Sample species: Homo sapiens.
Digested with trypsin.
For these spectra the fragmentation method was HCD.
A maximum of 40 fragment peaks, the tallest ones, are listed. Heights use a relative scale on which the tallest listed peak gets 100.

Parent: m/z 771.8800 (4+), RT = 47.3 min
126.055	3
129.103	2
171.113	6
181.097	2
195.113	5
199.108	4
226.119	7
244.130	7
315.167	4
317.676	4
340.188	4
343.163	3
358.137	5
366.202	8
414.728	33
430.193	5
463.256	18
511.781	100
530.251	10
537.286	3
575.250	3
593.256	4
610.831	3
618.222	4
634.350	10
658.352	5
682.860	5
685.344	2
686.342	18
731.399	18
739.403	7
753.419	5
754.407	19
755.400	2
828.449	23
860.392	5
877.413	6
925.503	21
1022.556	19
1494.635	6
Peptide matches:
* GSVADYGNLMENQDLLGSPTPPPPPPHQR | confident
Formula: C134H206N38O44S | Precursor error: +4.5 ppm | Backbone bonds with an ion: 15 of 28 | Protein match: Dedicator of cytokinesis protein 1 (DOCK1, Q14185) | Residues: 1806-1834 | Taxon: Homo sapiens | Precursor neutral mass: 3083.491 Da
Identified fragments:
m/z 537.286: y(4)+
m/z 634.350: y(5)+
m/z 317.676: y(5)++
m/z 731.399: y(6)+
m/z 366.202: y(6)++
m/z 828.449: y(7)+
m/z 414.728: y(7)++
m/z 925.503: y(8)+
m/z 463.256: y(8)++
m/z 1022.556: y(9)+
m/z 511.781: y(9)++
m/z 610.831: y(11)++
m/z 682.860: y(13)++
m/z 739.403: y(14)++
m/z 244.130: b(3)+
m/z 315.167: b(4)+
m/z 430.193: b(5)+
m/z 593.256: b(6)+
m/z 877.413: b(9)+
m/z 1494.635: b(14)+
m/z 226.119: b(3)-H2O+
m/z 575.250: b(6)-H2O+
m/z 171.113: internal VA
m/z 181.097: internal PT-H2O
m/z 195.113: internal PP
m/z 199.108: internal PT
m/z 343.163: internal GSPT
m/z 358.137: internal NQD